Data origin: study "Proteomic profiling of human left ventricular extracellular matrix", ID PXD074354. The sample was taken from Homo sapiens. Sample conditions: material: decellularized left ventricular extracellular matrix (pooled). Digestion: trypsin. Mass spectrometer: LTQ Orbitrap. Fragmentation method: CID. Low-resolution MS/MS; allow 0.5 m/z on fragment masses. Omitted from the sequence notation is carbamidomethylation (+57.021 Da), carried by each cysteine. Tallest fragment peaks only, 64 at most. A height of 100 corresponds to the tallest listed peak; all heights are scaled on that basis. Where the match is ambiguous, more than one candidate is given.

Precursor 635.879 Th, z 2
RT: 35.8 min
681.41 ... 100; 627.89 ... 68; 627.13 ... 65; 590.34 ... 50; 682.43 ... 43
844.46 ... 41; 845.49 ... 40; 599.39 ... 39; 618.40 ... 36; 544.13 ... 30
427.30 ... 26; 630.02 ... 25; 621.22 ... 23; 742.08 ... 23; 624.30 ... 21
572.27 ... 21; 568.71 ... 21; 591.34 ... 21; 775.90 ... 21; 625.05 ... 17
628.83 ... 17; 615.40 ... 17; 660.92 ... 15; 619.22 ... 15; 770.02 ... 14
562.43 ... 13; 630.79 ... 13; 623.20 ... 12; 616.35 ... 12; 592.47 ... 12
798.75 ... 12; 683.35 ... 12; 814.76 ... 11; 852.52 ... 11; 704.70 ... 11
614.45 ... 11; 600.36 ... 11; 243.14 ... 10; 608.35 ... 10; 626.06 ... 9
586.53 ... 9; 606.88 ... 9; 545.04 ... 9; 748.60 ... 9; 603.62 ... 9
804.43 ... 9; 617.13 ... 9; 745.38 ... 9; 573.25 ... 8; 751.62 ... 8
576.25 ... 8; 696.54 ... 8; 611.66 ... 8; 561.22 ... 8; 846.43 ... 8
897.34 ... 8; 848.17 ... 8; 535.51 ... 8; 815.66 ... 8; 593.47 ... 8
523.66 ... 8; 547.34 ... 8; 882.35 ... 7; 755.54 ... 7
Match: AINKYPPINLK
Confidence: confident
Modifications: none | Intensity explained: 35% | Protein: Collagen alpha-6(VI) chain (COL6A6, A6NMZ7) | Position in protein: 2169-2179 | Precursor neutral mass: 1269.743 Da
Identified fragments: y6 (681.41) | prec-18^2+ (627.13) | b5 (590.34) | y6 M+1 (682.43) | y7 (844.46) | y9^2+ (544.13) | b4 (427.30) | b5-18 (572.27) | b5 M+1 (591.34) | y2-17 (243.14) | b8 (897.34)